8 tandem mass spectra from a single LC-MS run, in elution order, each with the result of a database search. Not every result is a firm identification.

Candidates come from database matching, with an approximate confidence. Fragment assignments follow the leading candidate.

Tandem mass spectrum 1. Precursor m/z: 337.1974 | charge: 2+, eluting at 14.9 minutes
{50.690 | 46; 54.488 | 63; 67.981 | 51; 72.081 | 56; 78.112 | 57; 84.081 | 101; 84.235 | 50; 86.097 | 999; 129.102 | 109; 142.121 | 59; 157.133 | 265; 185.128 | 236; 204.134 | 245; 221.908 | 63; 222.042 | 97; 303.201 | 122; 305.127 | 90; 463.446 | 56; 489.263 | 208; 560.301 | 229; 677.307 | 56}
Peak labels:
y2 204.134
y3 303.201
y5 489.263
y6 560.301
b2 185.128
y1-H2O 129.102
a2 157.133
Imm-V 72.081
Imm-K-NH3 84.081
Imm-L/I 86.097
Best match: LAADVGK
Est. probability: 75%
Other candidates: anything else (prob. 25%)

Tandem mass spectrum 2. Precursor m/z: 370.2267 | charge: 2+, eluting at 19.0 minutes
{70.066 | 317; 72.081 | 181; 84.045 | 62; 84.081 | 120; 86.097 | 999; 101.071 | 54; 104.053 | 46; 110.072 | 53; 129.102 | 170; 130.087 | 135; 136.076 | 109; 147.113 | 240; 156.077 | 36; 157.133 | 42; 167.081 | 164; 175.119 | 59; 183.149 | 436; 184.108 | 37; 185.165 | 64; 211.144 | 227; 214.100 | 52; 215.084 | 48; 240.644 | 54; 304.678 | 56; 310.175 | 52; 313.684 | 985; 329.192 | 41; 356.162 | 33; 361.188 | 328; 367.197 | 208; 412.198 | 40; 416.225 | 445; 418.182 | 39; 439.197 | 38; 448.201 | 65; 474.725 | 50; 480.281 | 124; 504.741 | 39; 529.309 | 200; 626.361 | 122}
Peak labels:
y1 175.119
y4 416.225
y5 529.309
y6 626.361
y6^2 313.684
b2 211.144
y6-H2O^2 304.678
a2 183.149
Imm-P 70.066
Imm-L/I 86.097
Best match: LPLPGSR
Est. probability: 60%
Other candidates: anything else (prob. 40%)

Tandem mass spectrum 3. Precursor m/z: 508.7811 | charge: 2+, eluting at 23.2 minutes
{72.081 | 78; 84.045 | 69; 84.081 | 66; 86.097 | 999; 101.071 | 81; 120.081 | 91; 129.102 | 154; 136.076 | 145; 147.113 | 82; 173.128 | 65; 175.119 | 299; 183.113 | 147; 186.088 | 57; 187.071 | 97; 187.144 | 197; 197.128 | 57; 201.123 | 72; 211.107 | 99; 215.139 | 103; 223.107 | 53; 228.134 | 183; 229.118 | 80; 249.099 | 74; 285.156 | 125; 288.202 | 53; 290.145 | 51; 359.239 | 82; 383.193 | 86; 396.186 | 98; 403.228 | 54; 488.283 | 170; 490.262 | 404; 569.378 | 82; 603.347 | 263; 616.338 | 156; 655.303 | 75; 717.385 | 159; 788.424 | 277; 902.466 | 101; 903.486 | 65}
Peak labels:
y1 175.119
y2 290.145
y4 490.262
y5 603.347
b2 228.134
b2-NH3 211.107
internal-LS-CO 173.128
internal-LS-H2O 183.113
internal-LS 201.123
Imm-L/I 86.097
Best match: NIWILSDR
Est. probability: 85%
Other candidates: anything else (prob. 15%)
Likely also present: EGLTQEALR/2 at m/z 508.77, with b2 187.071, y2 288.202, y3 359.239, y4 488.283, y5 616.338, y6 717.385

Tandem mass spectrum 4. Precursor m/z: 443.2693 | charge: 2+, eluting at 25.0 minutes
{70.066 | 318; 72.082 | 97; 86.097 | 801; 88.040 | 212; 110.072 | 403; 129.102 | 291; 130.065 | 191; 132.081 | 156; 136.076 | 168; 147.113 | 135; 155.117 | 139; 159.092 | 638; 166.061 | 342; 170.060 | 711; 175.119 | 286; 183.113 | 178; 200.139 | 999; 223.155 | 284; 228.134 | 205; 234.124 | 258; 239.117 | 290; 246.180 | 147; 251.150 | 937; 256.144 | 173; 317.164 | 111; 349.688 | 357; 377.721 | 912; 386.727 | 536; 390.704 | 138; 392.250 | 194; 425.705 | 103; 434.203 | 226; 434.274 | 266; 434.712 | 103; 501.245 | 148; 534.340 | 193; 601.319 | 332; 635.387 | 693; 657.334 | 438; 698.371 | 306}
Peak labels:
y1 175.119
y4 534.340
y5 635.387
y6^2 386.727
b2 251.150
y6-H2O^2 377.721
a2 223.155
Imm-V 72.082
Imm-L/I 86.097
Imm-H 110.072
Best match: LHTLVFR
Est. probability: 75%
Other candidates: anything else (prob. 25%)

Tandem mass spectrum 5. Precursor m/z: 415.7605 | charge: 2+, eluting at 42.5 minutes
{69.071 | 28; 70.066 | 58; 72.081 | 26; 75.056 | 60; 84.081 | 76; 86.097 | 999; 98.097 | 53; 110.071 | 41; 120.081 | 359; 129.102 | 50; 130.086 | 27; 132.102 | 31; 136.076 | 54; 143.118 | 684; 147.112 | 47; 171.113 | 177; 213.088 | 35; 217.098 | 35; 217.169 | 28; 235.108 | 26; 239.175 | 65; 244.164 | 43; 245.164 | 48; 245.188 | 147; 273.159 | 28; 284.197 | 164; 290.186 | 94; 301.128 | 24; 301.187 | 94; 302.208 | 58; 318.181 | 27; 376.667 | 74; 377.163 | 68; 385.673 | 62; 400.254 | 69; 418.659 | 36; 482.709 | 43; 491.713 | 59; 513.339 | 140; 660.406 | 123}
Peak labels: no ion series assigned
Best match: no reliable match

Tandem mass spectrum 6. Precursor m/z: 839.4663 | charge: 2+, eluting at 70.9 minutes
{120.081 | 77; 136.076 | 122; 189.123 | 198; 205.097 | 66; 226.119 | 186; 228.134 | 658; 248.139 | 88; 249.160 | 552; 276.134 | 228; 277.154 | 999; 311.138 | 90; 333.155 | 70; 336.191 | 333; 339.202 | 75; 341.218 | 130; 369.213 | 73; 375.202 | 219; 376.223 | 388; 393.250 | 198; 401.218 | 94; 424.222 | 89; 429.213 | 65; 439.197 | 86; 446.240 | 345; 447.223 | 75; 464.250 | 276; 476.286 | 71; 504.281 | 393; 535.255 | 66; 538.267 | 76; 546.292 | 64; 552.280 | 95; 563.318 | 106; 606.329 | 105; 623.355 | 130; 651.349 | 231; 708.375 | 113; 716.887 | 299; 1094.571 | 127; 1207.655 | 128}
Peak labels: no ion series assigned
Best match: no peptide assigned

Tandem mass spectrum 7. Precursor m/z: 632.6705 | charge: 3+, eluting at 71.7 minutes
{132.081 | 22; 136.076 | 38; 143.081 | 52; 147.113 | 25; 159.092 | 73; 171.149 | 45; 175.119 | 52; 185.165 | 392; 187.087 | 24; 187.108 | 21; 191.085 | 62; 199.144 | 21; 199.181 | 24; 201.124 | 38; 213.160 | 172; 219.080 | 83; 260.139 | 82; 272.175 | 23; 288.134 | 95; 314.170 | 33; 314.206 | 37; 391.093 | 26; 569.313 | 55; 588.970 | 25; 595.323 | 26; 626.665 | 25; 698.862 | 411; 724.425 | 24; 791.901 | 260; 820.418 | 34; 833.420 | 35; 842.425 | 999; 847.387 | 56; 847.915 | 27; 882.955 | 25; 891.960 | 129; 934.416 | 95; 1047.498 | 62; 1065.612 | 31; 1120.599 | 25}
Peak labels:
y1 175.119
y5 595.323
y9^2 569.313
y11^2 698.862
y12^2 791.901
y13^2 842.425
y14^2 891.960
b2 213.160
b3 314.206
y9-NH3 1120.599
y13-H2O^2 833.420
y14-H2O^2 882.955
a2 185.165
parent-H2O^3 626.665
internal-VT 201.124
internal-TW-CO 260.139
internal-TW 288.134
Imm-Y 136.076
Imm-W 159.092
Best match: IVTWMQSWIRGYLSR
Est. probability: 98%

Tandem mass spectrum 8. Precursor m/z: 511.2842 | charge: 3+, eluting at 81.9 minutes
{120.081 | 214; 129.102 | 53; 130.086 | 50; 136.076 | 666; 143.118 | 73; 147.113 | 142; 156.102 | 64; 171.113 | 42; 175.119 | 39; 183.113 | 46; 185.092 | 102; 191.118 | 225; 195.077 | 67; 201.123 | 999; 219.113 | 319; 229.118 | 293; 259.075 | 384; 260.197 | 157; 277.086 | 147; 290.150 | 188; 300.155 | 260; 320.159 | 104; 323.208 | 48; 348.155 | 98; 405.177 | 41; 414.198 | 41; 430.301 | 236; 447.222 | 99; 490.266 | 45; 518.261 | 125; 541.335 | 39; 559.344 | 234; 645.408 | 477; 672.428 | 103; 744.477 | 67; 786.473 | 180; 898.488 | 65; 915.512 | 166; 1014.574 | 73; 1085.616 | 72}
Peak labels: no ion series assigned
Best match: unknown

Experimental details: Sample: Psylliodes chrysocephalus. Sample conditions: material: whole body, adult females (pool of 4). Cleavage enzyme: trypsin. MS/MS on Q Exactive, fragmentation by HCD.